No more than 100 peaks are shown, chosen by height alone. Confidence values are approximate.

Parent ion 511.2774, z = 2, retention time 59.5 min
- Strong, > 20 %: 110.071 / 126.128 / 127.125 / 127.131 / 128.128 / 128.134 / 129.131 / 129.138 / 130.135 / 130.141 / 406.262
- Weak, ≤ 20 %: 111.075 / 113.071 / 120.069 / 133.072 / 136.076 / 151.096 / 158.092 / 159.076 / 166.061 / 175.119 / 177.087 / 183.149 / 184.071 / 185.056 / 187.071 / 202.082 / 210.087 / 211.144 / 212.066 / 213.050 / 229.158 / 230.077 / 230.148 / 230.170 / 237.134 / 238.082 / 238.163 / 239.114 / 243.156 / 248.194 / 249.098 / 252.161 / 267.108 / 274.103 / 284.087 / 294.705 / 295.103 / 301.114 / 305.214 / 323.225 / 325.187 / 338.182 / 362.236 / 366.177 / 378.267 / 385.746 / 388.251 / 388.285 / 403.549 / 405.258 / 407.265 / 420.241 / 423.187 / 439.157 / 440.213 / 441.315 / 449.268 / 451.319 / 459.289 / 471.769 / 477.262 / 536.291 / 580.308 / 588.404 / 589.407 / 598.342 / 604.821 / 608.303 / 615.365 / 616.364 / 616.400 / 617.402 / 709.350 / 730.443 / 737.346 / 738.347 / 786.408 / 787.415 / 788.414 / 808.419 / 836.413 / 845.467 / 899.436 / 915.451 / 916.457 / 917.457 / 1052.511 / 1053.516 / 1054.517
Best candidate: (+304.21)-TPINDAS (fair)
Interpreted peaks: 126.128 reporter ion, 127.125 reporter ion, 406.262 b1, 130.141 reporter ion, 127.131 reporter ion, 128.128 reporter ion, 128.134 reporter ion, 129.138 reporter ion, 129.131 reporter ion, 130.135 reporter ion, 616.400 b3, 588.404 a3, 305.214 intact tag, 159.076 y2-H2O, 407.265 b1 isotope, 378.267 a1, 177.087 y2, 845.467 b5, 617.402 b3 isotope, 440.213 internal PIND, 325.187 internal PIN, 301.114 internal NDA, 730.443 b4, 274.103 y3-H2O, 589.407 a3 isotope

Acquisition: The analysed material came from Homo sapiens. The proteins were cleaved with trypsin. Measured on Orbitrap Exploris 480 (HCD).